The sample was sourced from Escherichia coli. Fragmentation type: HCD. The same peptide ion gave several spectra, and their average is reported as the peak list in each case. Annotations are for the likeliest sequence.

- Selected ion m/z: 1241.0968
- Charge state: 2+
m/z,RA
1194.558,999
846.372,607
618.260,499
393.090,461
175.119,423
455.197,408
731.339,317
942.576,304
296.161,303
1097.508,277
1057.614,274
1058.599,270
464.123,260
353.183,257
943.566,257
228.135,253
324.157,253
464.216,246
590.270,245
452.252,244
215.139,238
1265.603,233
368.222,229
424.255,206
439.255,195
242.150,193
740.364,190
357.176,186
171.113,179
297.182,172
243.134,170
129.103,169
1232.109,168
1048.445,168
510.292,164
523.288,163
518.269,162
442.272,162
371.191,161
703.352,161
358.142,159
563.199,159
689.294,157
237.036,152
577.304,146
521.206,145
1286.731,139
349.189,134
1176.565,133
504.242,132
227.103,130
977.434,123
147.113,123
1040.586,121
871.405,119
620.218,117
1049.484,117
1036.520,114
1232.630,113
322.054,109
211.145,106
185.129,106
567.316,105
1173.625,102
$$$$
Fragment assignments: 129.103 is y1-H2O+; 147.113 is y1+; 228.135 is AGV internal; 242.150 is LAG internal; 324.157 is PPE internal; 349.189 is y3+; 358.142 is PEM internal; 455.197 is PPEM internal; 464.216 is y4+; 521.206 is PEMY internal; 577.304 is y5+; 618.260 is PPEMY internal; 731.339 is PPEMYI internal; 740.364 is y6+; 871.405 is y7+; 1097.508 is y9+; 1176.565 is y10-H2O+; 1194.558 is y10+; 1232.109 is p-H2O++; 1232.630 is p-H2O++ M+1; 1265.603 is y11+
Likeliest peptide: [Benzoyl]-ELAGVAGC[Carbamidomethyl]AVAIAPPEMYIDMAK (confidence 90%)
Mods: benzoylation on the N-terminus and carbamidomethylation on C8 | Molecular formula: C111H173N25O33S3 | Calculated monoisotopic mass: 2480.1790 Da | Intensity explained: 38% | Protein: Triosephosphate isomerase (tpiA, P0A858) | Organism: Escherichia coli